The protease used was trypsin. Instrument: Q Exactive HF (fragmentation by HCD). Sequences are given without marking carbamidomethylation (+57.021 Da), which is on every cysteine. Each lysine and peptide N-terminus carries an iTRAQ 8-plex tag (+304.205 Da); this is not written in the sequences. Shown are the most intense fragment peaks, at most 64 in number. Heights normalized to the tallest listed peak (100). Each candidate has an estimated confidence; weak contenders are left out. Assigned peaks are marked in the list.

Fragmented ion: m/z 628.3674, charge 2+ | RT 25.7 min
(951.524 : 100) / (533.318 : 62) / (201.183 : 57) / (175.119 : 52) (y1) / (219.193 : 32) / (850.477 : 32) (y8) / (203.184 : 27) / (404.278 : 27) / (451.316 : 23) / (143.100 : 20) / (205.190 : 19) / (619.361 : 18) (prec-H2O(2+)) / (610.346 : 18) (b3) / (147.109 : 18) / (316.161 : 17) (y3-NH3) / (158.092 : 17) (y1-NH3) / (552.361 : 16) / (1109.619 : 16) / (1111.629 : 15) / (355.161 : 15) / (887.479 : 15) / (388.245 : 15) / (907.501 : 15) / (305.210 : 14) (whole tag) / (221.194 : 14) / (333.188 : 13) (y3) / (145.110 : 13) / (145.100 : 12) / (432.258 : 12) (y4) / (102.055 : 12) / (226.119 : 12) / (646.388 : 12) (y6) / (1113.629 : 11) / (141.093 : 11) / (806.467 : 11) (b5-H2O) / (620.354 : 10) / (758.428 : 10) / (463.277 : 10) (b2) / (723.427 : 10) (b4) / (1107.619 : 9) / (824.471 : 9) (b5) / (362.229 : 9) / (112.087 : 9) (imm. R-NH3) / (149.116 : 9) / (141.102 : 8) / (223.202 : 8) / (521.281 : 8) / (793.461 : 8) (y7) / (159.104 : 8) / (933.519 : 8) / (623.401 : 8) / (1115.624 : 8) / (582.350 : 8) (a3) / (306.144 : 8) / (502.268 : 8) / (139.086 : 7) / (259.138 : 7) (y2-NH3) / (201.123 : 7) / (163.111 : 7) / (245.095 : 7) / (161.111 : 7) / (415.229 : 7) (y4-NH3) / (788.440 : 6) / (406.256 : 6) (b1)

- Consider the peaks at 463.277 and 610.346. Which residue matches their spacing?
  Difference 147.069, in line with phenylalanine (F) (residue mass 147.068).

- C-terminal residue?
  R, that is, arginine.

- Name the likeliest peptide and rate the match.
  TGFLTVGTR [high, 99%]

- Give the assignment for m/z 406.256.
  Ion b1 is the peak at m/z 406.256: the first residue (T), charge 1+.

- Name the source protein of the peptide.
  Extracellular solute-binding protein (MAE_36300, B0JNM2), residues 34 to 42.